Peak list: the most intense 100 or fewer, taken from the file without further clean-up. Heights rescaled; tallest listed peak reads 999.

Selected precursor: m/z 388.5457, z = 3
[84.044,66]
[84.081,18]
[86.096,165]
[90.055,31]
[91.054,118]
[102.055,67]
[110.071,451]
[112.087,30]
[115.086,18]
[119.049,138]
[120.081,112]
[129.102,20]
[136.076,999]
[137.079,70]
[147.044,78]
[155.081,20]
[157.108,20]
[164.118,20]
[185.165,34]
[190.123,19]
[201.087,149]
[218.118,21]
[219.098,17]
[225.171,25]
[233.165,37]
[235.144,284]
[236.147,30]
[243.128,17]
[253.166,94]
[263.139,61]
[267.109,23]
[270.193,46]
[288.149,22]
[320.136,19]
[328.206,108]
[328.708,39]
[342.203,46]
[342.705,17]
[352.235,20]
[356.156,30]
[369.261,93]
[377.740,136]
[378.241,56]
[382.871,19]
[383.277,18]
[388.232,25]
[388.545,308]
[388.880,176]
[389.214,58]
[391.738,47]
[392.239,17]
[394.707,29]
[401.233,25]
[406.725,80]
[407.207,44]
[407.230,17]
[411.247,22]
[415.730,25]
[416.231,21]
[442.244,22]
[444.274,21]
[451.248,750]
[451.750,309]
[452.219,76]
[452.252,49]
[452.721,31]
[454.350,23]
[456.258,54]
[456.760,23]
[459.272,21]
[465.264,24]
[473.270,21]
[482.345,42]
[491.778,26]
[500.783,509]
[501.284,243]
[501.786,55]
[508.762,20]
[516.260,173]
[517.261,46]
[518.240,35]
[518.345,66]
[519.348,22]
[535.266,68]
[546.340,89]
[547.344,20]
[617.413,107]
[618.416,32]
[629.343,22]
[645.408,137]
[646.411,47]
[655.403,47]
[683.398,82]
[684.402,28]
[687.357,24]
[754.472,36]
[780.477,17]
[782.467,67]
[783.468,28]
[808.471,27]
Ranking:
1) YVIRLYHEA (0.99)
Molecular formula: C55H82N14O14
Monoisotopic mass: 1162.6135 Da
Precursor mass error: +1.5 ppm
Bond coverage: 7 of 8
Protein: Transmembrane protein 70, mitochondrial (TMEM70, Q9BUB7)
Position in protein: 166-174
Taxon: Homo sapiens
Observed mass: 1162.615 Da
Peaks accounted for: 90.055 = y(1), 219.098 = y(2), 356.156 = y(3), 394.707 = y(6) 2+, 451.248 = y(7) 2+, 500.783 = y(8) 2+, 263.139 = b(2), 645.408 = b(5), 808.471 = b(6), 473.270 = b(7) 2+, 201.087 = y(2)-H2O, 442.244 = y(7)-H2O 2+, 491.778 = y(8)-H2O 2+, 235.144 = a(2), 617.413 = a(5), 780.477 = a(6), 382.871 = parent-NH3 3+, 388.545 = parent 3+, 267.109 = internal HE, 270.193 = internal IR, 369.261 = internal VIR, 383.277 = internal IRL, 482.345 = internal VIRL, 546.340 = internal IRLY, 84.044 = imm. E-H2O, 86.096 = imm. L/I, 102.055 = imm. E, 110.071 = imm. H, 112.087 = imm. R-NH3, 136.076 = imm. Y, 137.079 = imm. Y isotope, 236.147 = a(2) isotope, 388.880 = parent 3+ isotope, 389.214 = parent 3+ 2nd isotope, 451.750 = y(7) 2+ isotope, 452.252 = y(7) 2+ 2nd isotope, 501.284 = y(8) 2+ isotope, 501.786 = y(8) 2+ 2nd isotope, 547.344 = internal IRLY isotope, 618.416 = a(5) isotope, 646.411 = b(5) isotope
Probably co-isolated: RMIDIQTRM (3+), giving 288.149 = b(2), 401.233 = b(3), 407.207 = y(3), 516.260 = b(4), 535.266 = y(4), 629.343 = b(5)

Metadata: Source species: Homo sapiens. Was there a digestion step? No, the peptides were measured without protease treatment. The instrument was Orbitrap Fusion, and the fragmentation method was HCD.